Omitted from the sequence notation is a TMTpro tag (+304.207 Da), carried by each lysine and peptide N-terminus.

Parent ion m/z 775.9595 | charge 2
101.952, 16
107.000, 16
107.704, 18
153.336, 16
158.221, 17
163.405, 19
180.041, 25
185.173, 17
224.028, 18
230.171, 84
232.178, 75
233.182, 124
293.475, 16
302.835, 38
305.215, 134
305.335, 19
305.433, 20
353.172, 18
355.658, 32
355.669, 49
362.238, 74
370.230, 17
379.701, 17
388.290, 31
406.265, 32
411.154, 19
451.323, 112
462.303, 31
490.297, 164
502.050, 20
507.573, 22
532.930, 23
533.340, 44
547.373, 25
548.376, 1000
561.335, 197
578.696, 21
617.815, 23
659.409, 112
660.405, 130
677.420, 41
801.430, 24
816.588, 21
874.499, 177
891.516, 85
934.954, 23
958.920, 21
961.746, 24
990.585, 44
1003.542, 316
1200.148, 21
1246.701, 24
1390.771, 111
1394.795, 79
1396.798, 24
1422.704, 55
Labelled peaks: 451.323 (y1 +K); 548.376 (y2 +P); 677.420 (y3 +E); 891.516 (y5 +DV); 990.585 (y6 +V); 362.238 (b1 +G); 490.297 (b2 +Q); 561.335 (b3 +A); 660.405 (b4 +V); 874.499 (b6 +DV); 1003.542 (b7 +E); 659.409 (y3-H2O); 462.303 (a2); 533.340 (a3); 305.215 (cleaved tag)
Sequences that fit: {"GQAVDVEPK": 0.99}
Calculated mass: 1549.8961 Da
Explained intensity: 67%
Cleavages seen: 7 of 8
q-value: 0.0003
Protein's organism: Mus musculus
Precursor neutral mass: 1549.904 Da
Order taken from the database: D5-V6

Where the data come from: Material from Mus musculus was analysed. Tissue fractions run on short SDS gels, in-gel trypsin digestion, 18-plex TMT labeling, pooling, basic pH reverse phase fractionation; nano C18 90 min gradient, Q Exactive HF data-dependent HCD MS/MS. Recorded for this sample: run type: fraction series; material: white adipose tissue; fraction: basic pH reverse phase fraction 19. Protease for the digest: trypsin. Run on Q Exactive HF, fragmented with HCD.